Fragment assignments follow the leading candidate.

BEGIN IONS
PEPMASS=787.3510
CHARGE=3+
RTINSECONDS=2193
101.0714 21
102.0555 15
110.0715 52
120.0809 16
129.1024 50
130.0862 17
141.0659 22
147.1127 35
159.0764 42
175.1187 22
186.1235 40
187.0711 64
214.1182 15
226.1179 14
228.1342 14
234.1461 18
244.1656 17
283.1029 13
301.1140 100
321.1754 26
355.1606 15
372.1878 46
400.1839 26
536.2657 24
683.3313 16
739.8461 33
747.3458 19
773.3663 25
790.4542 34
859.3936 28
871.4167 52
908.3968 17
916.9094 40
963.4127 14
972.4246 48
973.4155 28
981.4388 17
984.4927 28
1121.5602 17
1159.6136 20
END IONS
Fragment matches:
101.0714	imm(Q)
102.0555	imm(E)
110.0715	imm(H)
120.0809	imm(F)
129.1024	y1-H2O
130.0862	y1-NH3
147.1127	y1
159.0764	a2
186.1235	int. NV-CO
187.0711	b2
214.1182	int. NV
228.1342	int. VQ
234.1461	y2
283.1029	b3-H2O
301.1140	b3
321.1754	y3
372.1878	a4
400.1839	b4
536.2657	y5
683.3313	y6
773.3663	y14^2+
859.3936	y16^2+
871.4167	y8
908.3968	y17-NH3^2+
916.9094	y17^2+
972.4246	y18-NH3^2+
984.4927	y9
1121.5602	y10
Top candidate: GENVQN(deam)GDHSEAHLSTFSQSSK (confidence 98%)
Modified residues: deamidation on N6; Precursor mass error: -0.0 ppm; Bond coverage: 14 of 21; Residues whose order the peaks leave open: G1-E2, G7-D8, H9-A12, S15-T16, S18-Q19

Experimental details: The biological material was derived from Drosophila melanogaster. Digestion protease: trypsin. Note that the data were acquired on Q Exactive with HCD fragmentation.